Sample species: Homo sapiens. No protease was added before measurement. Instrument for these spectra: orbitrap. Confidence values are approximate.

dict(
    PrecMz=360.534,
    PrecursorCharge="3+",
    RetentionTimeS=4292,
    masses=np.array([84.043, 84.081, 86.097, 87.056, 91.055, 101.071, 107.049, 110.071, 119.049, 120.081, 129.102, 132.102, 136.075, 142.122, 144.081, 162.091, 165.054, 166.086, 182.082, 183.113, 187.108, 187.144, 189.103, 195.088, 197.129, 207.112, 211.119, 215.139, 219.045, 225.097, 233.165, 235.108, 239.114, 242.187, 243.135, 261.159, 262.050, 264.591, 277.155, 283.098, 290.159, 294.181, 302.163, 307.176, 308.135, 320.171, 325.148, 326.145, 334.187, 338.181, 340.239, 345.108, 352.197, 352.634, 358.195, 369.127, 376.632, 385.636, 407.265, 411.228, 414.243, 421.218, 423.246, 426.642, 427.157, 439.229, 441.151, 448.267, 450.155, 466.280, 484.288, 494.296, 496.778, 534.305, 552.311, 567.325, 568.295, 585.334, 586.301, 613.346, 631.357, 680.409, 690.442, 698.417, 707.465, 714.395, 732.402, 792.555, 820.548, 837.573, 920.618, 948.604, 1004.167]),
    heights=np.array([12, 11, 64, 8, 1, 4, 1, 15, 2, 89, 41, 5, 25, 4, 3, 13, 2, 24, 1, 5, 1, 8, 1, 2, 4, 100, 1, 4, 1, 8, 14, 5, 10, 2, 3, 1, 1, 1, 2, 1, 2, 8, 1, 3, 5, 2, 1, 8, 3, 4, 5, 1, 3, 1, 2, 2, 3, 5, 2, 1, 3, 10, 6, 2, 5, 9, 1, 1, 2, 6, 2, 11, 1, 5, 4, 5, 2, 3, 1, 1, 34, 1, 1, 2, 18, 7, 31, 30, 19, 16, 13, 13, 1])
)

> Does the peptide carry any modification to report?
No.

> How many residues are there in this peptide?
The peptide is 9 residues long.

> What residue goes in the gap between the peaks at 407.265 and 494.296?
A residue mass of 87.032, that of serine (S), matches the observed gap of 87.031.

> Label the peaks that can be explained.
166.09 y(1) +F; 294.18 y(2) +K; 407.27 y(3) +L; 494.30 y(4) +S; 631.36 y(5) +H; 732.40 y(6) +T; 423.25 y(7)^2 +I; 496.78 y(8)^2 +F; 235.11 b(2) +SF; 586.30 b(5) +ITH; 277.16 y(2)-NH3; 613.35 y(5)-H2O; 307.18 y(5)-H2O^2; 714.40 y(6)-H2O; 358.20 y(6)-NH3^2; 414.24 y(7)-H2O^2; 207.11 a(2); 187.14 internal IT-CO; 197.13 internal IT-H2O; 211.12 internal TH-CO; 215.14 internal IT; 225.10 internal HS; 233.17 internal FI-CO; 239.11 internal TH; 242.19 internal LK; 261.16 internal FI; 308.14 internal THS-H2O; 320.17 internal HSL-H2O; 326.15 internal THS; 334.19 internal ITH-H2O; 338.18 internal HSL; 352.20 internal ITH; 439.23 internal ITHS; 466.28 internal HSLK; 84.08 immonium K-NH3; 86.10 immonium L/I; 110.07 immonium H; 120.08 immonium F

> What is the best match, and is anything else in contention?
SFITHSLKF
Estimated probability: 99%

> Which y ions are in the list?
y1, y2, y3, y4, y5, y6, y7 and y8.

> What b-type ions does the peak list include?
b2 and b5.